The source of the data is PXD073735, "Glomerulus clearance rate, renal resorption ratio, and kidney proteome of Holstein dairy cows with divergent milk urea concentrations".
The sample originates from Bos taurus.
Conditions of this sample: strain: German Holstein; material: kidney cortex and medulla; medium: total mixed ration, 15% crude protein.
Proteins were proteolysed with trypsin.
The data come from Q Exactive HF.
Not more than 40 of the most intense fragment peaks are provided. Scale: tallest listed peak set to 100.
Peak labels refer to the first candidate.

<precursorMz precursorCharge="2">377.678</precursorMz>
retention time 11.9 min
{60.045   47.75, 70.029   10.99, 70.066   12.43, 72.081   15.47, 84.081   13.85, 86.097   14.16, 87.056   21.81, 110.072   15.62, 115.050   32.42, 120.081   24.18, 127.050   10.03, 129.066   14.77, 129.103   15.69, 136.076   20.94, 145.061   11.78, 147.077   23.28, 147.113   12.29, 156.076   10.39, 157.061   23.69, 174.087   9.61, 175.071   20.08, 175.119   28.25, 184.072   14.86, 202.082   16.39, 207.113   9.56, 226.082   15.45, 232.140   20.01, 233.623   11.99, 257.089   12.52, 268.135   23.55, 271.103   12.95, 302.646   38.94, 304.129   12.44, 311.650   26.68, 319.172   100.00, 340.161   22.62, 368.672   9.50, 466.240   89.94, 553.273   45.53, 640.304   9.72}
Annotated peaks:
y1 +R: 175.119
y2 +G: 232.140
y3 +S: 319.172
y4 +F: 466.240
y4++: 233.623
y5 +S: 553.273
y6 +S: 640.304
b2 +GG: 115.050
b3 +S: 202.082
y5-H2O++: 268.135
y6-H2O++: 311.650
y7-H2O++: 340.161
b3-H2O: 184.072
b4-H2O: 271.103
a2: 87.056
a3: 174.087
precursor-H2O++: 368.672
internal GS-H2O: 127.050
internal GS: 145.061
internal SS-CO: 147.077
internal SS-H2O: 157.061
internal SS: 175.071
immonium S: 60.045
immonium F: 120.081
Assignment: GGSSFSGR - almost certain
PTMs: none | Chemical formula: C30H47N11O12 | Explained intensity: 73% | Backbone bonds with an ion: 6 of 7 | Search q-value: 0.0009 | Species: Bos taurus | Measured neutral mass: 753.341 Da